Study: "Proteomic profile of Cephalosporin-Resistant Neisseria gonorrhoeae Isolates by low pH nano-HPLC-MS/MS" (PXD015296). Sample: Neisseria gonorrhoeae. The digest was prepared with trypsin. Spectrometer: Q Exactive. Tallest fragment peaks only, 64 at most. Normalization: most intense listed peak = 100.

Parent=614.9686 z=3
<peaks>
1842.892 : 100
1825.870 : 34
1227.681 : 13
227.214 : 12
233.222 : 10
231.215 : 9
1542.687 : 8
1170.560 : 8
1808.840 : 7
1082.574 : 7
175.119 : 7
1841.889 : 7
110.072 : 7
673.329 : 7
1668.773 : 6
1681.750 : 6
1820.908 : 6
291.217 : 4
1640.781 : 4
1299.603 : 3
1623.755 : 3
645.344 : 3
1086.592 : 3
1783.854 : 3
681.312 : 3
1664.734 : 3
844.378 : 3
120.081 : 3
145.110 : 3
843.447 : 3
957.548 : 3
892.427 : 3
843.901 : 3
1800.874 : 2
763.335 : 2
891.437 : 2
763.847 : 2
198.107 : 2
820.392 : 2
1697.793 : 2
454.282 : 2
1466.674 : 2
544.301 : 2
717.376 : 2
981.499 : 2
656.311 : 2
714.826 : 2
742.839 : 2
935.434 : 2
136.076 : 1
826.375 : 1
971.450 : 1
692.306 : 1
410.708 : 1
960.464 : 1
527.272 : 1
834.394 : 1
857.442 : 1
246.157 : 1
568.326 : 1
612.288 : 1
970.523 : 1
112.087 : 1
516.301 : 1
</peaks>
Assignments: none
Leading candidate: not identified
Precursor neutral mass: 1841.884 Da